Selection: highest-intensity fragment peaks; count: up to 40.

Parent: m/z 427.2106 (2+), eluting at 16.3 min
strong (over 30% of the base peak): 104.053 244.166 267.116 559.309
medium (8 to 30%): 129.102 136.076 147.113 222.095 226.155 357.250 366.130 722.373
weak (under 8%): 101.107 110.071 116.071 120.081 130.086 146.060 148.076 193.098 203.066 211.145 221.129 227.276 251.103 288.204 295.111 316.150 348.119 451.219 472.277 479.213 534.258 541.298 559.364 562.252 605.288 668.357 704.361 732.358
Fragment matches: 147.113 [y1]; 244.166 [y2]; 357.250 [y3]; 472.277 [y4]; 559.309 [y5]; 722.373 [y6]; 295.111 [b2]; 129.102 [y1-H2O]; 130.086 [y1-NH3]; 226.155 [y2-H2O]; 541.298 [y5-H2O]; 704.361 [y6-H2O]; 267.116 [a2]; 203.066 [int SD]; 211.145 [int LP]; 251.103 [int YS]; 316.150 [int SDL]; 348.119 [int YSD-H2O]; 366.130 [int YSD]; 479.213 [int YSDL]; 101.107 [imm K]; 104.053 [imm M]; 136.076 [imm Y]
Possible sequences: {"MYSDLPK": "99%"}
Molecular formula: C38H60N8O12S | Error: +1.8 ppm | Intensity explained: 86% | Bonds covered: 6 of 6 | Precursor neutral mass: 852.407 Da | Order not shown by the fragments: none

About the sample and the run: Cleavage enzyme: trypsin. These are HCD spectra.